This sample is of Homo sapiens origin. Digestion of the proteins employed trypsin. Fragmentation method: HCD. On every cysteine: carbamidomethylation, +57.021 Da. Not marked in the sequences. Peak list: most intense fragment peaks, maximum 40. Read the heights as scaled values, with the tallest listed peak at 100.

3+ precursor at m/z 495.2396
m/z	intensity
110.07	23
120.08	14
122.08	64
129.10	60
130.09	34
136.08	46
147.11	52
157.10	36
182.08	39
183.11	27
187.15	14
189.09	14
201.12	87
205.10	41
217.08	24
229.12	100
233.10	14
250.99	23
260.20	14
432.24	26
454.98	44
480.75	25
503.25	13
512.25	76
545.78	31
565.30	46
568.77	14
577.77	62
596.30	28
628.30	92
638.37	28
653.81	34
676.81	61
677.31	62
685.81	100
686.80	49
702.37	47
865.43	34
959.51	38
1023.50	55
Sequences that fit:
- IDTMGTYHGM(ox)TLK: confident, 99%
PTMs: oxidation on M10; Theoretical neutral mass: 1482.6847 Da; Mass error: +8.3 ppm; Matched intensity: 79%; Bonds covered: 9 of 12; Protein: Parafibromin (CDC73, Q6P1J9); Location: 309-321; Neutral mass: 1482.697 Da; Order taken from the database: G5-T6, G9-T11
Labelled peaks: imm H = 110.07, y(1)-H2O = 129.10, y(1)-NH3 = 130.09, imm Y = 136.08, y(1) = 147.11, int DT-CO = 189.09, a(2) = 201.12, int TM-CO = 205.10, int DT = 217.08, b(2) = 229.12, int TM = 233.10, y(2) = 260.20, y(9)-H2O(2+) = 503.25, y(9)(2+) = 512.25, y(10)-CH4SO(2+) = 545.78, y(5) = 565.30, y(10)-H2O(2+) = 568.77, y(10)(2+) = 577.77, y(11)-CH4SO(2+) = 596.30, y(11)(2+) = 628.30, y(6)-CH4SO = 638.37, y(12)-CH4SO(2+) = 653.81, y(12)-H2O(2+) = 676.81, y(12)-H2O(2+) 13C = 677.31, y(12)(2+) = 685.81, y(6) = 702.37, y(7) = 865.43, y(9)-CH4SO = 959.51, y(9) = 1023.50